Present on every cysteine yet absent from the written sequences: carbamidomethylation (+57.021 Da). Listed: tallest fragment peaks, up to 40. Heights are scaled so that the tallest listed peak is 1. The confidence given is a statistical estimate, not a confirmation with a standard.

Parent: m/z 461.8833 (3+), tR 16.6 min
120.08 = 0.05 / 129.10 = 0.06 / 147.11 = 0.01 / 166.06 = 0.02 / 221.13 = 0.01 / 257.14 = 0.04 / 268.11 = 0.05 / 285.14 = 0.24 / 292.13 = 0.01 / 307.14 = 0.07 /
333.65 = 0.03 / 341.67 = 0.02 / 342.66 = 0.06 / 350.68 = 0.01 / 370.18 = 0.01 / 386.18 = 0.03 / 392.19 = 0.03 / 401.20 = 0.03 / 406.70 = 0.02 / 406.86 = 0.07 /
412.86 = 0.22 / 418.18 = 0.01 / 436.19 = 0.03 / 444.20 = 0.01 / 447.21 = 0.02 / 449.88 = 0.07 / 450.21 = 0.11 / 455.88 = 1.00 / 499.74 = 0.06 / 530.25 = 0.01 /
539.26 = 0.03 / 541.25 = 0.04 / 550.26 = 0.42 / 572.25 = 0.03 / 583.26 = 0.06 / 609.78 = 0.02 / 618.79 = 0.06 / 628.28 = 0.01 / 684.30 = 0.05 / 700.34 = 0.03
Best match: FHTGEKTFECK
Posterior probability: 99%
Chemical formula: C61H90N16O19S; Calculated mass: 1382.6289 Da; Precursor error: -0.6 ppm; Bonds covered: 9 of 10; Measured neutral mass: 1382.628 Da; Stretches of unproven order: G4-E5
Labelled peaks: [(120.08, "imm(F)"), (129.10, "y1-H2O"), (147.11, "y1"), (257.14, "a2"), (285.14, "b2"), (292.13, "y4^2"), (307.14, "y2"), (333.65, "y5-H2O^2"), (341.67, "b6-H2O^2"), (342.66, "y5^2"), (350.68, "b6^2"), (386.18, "b3"), (392.19, "b7-H2O^2"), (401.20, "b7^2"), (406.70, "y6^2"), (412.86, "y10^3"), (418.18, "y3-H2O"), (436.19, "y3"), (455.88, "parent-H2O^3"), (499.74, "y8^2"), (530.25, "b9-H2O^2"), (539.26, "b9^2"), (541.25, "y9-H2O^2"), (550.26, "y9^2"), (572.25, "b5"), (583.26, "y4"), (609.78, "y10-H2O^2"), (618.79, "y10^2"), (684.30, "y5"), (700.34, "b6")]

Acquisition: Experimental condition: run type: standard. Fragment ions were generated by HCD. These are synthetic peptides, not a digest.